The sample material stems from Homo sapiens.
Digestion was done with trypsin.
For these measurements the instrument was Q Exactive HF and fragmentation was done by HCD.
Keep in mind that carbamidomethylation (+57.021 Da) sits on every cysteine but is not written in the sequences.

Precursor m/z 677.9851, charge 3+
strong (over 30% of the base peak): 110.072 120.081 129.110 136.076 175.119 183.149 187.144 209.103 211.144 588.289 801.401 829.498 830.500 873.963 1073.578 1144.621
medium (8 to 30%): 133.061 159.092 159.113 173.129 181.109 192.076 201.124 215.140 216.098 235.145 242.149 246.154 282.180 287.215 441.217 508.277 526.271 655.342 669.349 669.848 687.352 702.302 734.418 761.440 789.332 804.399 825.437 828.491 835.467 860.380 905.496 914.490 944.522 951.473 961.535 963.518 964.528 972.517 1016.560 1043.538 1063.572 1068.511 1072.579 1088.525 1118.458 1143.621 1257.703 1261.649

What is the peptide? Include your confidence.
AHGCYLSAEELNVFHER
Confidence: near certain

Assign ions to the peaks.
Imm-H at 110.072, Imm-F at 120.081, Imm-Y at 136.076, y1 at 175.119, a2 at 181.109, b2 at 209.103, y3 at 441.217, y4 at 588.289, y5-H2O at 669.349, y5 at 687.352, b6 at 702.302, b7 at 789.332, y6 at 801.401, b8 at 860.380, y7 at 914.490, y8 at 1043.538, b10 at 1118.458

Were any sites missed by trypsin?
Zero missed sites.

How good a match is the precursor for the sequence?
That is an error of +3.3 ppm, since the calculated m/z is 677.9829.